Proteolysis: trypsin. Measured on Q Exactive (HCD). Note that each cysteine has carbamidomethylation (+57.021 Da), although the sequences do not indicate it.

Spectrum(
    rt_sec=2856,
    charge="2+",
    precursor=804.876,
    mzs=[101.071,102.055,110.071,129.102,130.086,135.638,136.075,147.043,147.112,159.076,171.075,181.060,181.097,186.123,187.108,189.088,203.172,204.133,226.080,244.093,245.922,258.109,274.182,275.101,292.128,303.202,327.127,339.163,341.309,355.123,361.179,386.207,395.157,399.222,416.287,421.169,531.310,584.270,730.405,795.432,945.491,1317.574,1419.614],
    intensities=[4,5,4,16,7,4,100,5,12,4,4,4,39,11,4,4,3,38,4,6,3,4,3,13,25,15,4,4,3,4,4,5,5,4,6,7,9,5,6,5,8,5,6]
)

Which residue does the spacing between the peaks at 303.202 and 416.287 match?
For a gap of 113.085, the match is leucine or isoleucine (L/I), with residue mass 113.084.

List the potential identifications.
YQENESQAQDLVGK
Confidence: 0.99

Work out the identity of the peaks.
ion	m/z
y1+	147.112
y2+	204.133
y3+	303.202
y4+	416.287
y5+	531.310
y7+	730.405
y9+	945.491
b2+	292.128
b3+	421.169
y1-H2O+	129.102
y1-NH3+	130.086
y2-H2O+	186.123
y2-NH3+	187.108
b2-NH3+	275.101
internal-EN-H2O	226.080
internal-EN	244.093
internal-QE	258.109
immonium Q	101.071
immonium E	102.055
immonium Y	136.075

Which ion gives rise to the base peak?
m/z 136.075 is assigned as immonium Y, that is, the immonium ion of tyrosine.

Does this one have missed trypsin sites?
Zero missed sites.

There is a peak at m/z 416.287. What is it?
m/z: 416.287 | Ion: y4+ | Description: the last 4 residues (LVGK), charge 1+